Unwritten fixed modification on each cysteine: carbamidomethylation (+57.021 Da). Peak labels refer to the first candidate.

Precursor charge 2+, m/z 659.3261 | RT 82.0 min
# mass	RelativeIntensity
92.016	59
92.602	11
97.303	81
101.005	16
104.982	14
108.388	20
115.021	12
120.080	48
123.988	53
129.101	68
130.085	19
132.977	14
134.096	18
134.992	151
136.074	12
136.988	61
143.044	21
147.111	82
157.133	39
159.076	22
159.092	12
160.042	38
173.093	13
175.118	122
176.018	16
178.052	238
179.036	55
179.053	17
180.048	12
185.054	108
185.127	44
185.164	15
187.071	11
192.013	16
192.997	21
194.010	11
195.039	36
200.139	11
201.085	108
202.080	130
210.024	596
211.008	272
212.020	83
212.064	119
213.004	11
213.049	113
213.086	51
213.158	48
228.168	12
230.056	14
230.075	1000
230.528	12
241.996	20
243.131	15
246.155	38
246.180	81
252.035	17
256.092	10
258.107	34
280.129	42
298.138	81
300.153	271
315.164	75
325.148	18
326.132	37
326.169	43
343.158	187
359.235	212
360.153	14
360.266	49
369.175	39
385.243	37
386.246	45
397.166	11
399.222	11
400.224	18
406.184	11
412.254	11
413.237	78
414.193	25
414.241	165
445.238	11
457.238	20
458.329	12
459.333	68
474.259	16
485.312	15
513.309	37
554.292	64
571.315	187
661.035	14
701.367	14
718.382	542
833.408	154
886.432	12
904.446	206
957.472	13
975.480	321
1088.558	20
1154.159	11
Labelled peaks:
y1 +R: 175.118
y2 +A: 246.155
y3 +L: 359.235
y4 +D: 474.259
y5 +P: 571.315
y6 +F: 718.382
y7 +D: 833.408
y8 +A: 904.446
y9 +A: 975.480
y10 +I: 1088.558
b2 +DN: 230.075
b3 +I: 343.158
b4 +A: 414.193
y4-NH3: 457.238
y5-NH3: 554.292
y8-H2O: 886.432
y9-H2O: 957.472
b2-H2O: 212.064
b2-NH3: 213.049
b3-H2O: 325.148
b3-NH3: 326.132
b4-NH3: 397.166
a2: 202.080
a3: 315.164
internal-IA-CO: 157.133
internal-AD-CO: 159.076
internal-IA: 185.127
internal-AD: 187.071
internal-PD: 213.086
internal-AAD: 258.107
internal-DLA: 300.153
internal-PDL: 326.169
internal-DFP: 360.153
F immonium: 120.080
Interpretation: DNIAADFPDLAR
Reliability: very high
PTMs: none; Elemental formula: C57H88N16O20; Calculated monoisotopic mass: 1316.6361 Da; Precursor mass error: +1.2 ppm; Intensity explained: 55%; Bonds covered: 10 of 11; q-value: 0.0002; Source protein: Carboxypeptidase A4 (CPA4, Q9UI42)

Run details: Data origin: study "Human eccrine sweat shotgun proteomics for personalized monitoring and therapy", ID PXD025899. The sample material stems from Homo sapiens. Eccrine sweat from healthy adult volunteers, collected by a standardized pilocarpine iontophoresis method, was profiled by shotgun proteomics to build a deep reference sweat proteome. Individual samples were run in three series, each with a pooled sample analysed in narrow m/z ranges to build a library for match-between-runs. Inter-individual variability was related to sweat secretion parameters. Experimental condition: run type: pooled QC. Proteolytic enzyme: trypsin. Fragmentation was carried out by HCD, with Q Exactive Plus as the instrument.